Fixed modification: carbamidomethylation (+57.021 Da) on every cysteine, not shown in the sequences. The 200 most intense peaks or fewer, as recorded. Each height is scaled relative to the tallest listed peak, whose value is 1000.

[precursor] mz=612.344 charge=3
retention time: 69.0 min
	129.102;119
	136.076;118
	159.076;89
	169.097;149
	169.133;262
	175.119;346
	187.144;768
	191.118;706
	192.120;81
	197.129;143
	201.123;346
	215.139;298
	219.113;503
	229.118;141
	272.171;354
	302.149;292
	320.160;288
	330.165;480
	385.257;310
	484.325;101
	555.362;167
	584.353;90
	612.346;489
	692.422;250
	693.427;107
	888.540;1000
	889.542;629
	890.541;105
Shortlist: {"FATLDLTGQPVHAVIPR": "almost certain"}
PTMs: none
Molecular formula: C84H135N23O23
Intensity explained: 95%
Backbone bonds with an ion: 9 of 16
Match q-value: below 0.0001
Residues whose order the peaks leave open: F1-A2, L4-Q9, P10-V11
Labelled peaks: 175.119 y1; 272.171 y2; 385.257 y3; 484.325 y4; 555.362 y5; 692.422 y6; 888.540 y8; 219.113 b2; 320.160 b3; 302.149 b3-H2O; 191.118 a2; 612.346 precursor+++; 159.076 int(TG); 169.133 int(PV-CO); 187.144 int(TL-CO); 197.129 int(PV); 201.123 int(LD-CO); 215.139 int(TL); 229.118 int(LD); 330.165 int(TLD); 192.120 a2 iso1; 693.427 y6 iso1; 889.542 y8 iso1; 890.541 y8 iso2

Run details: Sample species: Microbacterium sp. Experimental condition: strain: HG3. For digestion, trypsin was used. Spectrometer: Q Exactive HF.